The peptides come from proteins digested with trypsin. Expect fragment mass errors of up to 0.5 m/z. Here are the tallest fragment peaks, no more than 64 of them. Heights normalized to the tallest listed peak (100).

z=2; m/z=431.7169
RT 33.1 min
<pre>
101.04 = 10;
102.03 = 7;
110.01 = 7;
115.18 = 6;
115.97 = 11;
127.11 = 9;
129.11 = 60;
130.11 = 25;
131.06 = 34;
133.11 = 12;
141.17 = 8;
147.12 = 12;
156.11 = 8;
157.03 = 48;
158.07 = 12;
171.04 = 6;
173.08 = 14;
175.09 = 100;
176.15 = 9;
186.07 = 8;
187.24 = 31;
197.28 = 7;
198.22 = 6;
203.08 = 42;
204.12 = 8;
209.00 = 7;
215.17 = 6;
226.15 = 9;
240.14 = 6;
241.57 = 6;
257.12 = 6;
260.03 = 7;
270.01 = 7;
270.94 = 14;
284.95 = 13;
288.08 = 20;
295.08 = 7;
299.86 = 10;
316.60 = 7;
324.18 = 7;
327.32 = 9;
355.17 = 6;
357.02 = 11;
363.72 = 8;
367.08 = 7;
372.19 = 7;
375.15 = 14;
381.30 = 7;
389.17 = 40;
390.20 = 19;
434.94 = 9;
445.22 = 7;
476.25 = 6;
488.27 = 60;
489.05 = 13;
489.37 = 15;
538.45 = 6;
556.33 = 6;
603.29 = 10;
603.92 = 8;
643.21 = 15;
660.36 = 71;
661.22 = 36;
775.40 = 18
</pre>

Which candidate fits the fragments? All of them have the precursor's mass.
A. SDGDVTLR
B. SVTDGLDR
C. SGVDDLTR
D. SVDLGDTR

Result: A, SDGDVTLR. Matched fragment ions of the b and y series: 10 for A, 4 for B, 3 for C and 3 for D.

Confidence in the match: secure
Peak assignments: 288.08: y(2), 389.17: y(3), 488.27: y(4), 603.29: y(5), 660.36: y(6), 775.40: y(7), 203.08: b(2), 260.03: b(3), 375.15: b(4), 157.03: y(1)-H2O, 372.19: y(3)-NH3, 357.02: b(4)-H2O, 175.09: y(1) or a(2), 661.22: y(6) isotope